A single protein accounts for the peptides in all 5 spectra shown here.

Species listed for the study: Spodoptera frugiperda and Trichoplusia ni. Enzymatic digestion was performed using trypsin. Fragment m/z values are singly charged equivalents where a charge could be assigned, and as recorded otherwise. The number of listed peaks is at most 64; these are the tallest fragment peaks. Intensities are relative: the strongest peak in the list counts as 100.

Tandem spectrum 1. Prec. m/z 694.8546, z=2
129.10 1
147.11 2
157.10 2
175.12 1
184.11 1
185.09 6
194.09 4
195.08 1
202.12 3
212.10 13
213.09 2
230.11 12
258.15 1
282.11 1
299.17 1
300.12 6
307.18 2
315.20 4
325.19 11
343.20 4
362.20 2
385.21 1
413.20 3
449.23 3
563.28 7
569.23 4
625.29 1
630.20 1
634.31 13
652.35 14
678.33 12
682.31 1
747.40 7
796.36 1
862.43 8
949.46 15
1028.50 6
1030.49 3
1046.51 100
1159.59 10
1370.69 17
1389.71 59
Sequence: QTLPSDLANSSQK (confidence 99%)
Annotation: 129.10 = y1-18; 147.11 = y1; 157.10 = PS-28 internal; 185.09 = PS internal; 202.12 = a2; 212.10 = b2-18; 213.09 = b2-17; 230.11 = b2; 258.15 = y2-17; 282.11 = PSD-18 internal; 299.17 = LAN internal; 300.12 = PSD internal; 315.20 = a3; 325.19 = b3-18; 343.20 = b3; 362.20 = y3; 413.20 = LPSD internal; 449.23 = y4; 563.28 = y5; 625.29 = b6-17; 634.31 = y6; 747.40 = y7; 862.43 = y8; 949.46 = y9; 1028.50 = y10-18; 1046.51 = y10; 1159.59 = y11

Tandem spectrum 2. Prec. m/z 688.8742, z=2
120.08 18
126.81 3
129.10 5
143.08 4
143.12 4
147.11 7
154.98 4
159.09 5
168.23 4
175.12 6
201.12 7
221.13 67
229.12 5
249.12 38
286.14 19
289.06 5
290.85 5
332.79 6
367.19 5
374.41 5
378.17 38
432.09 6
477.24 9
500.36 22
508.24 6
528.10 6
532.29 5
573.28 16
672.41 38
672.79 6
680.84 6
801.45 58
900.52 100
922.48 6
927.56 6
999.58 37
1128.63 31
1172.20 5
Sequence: TFEVVEGDLVLR (confidence 99%)
Annotation: 120.08 = imm. F; 175.12 = y1; 201.12 = EV-28 internal; 221.13 = a2; 229.12 = EV internal; 249.12 = b2; 286.14 = VEG internal; 378.17 = b3; 477.24 = b4; 500.36 = y4; 672.41 = y6; 801.45 = y7; 900.52 = y8; 1128.63 = y10

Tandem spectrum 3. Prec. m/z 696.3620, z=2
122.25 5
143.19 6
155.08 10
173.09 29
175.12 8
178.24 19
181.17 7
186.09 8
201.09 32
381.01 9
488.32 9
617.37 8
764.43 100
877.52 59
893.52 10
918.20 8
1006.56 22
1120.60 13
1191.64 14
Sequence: AEANEIFETVLR (confidence 99%)
Annotation: 173.09 = a2; 175.12 = y1; 186.09 = AN internal; 201.09 = b2; 488.32 = y4; 617.37 = y5; 764.43 = y6; 877.52 = y7; 1006.56 = y8; 1120.60 = y9; 1191.64 = y10

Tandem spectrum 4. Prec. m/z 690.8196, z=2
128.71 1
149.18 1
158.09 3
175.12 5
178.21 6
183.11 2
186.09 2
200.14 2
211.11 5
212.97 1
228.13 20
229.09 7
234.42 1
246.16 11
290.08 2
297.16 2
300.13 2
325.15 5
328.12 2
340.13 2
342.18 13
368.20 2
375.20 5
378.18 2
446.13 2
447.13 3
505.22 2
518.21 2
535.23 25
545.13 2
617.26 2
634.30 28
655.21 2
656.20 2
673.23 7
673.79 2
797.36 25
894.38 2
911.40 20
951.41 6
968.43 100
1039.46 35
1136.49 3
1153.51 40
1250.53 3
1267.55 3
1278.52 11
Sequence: LNNAGNYVC(cam)EAR (confidence 99%)
Annotation: 158.09 = y1-17; 175.12 = y1; 186.09 = NA internal; 200.14 = a2; 211.11 = b2-17; 228.13 = b2; 229.09 = NN internal; 246.16 = y2; 290.08 = C(cam)E internal; 300.13 = NNA internal; 325.15 = b3-17; 342.18 = b3; 375.20 = y3; 518.21 = y4-17; 535.23 = y4; 634.30 = y5; 797.36 = y6; 894.38 = y7-17; 911.40 = y7; 951.41 = y8-17; 968.43 = y8; 1039.46 = y9; 1136.49 = y10-17; 1153.51 = y10; 1250.53 = y11-17; 1267.55 = y11

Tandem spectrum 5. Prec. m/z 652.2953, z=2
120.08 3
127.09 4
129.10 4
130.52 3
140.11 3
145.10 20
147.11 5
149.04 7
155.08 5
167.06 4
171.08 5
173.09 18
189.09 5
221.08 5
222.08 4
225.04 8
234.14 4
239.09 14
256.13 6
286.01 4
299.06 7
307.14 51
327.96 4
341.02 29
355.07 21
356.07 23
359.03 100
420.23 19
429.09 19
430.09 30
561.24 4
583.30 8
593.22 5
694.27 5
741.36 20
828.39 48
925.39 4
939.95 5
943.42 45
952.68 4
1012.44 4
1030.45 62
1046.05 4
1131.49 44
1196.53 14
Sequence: ATTSDSGTYIC(cam)K (confidence 99%)
Annotation: 129.10 = y1-18; 145.10 = a2; 147.11 = y1; 155.08 = b2-18; 171.08 = TS-18 internal; 173.09 = b2; 189.09 = TS internal; 256.13 = b3-18; 307.14 = y2; 420.23 = y3; 741.36 = y6; 828.39 = y7; 943.42 = y8; 1012.44 = y9-18; 1030.45 = y9; 1131.49 = y10

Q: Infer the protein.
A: Hemolin (LOC113500009, A0A7E5W7H7, Trichoplusia ni).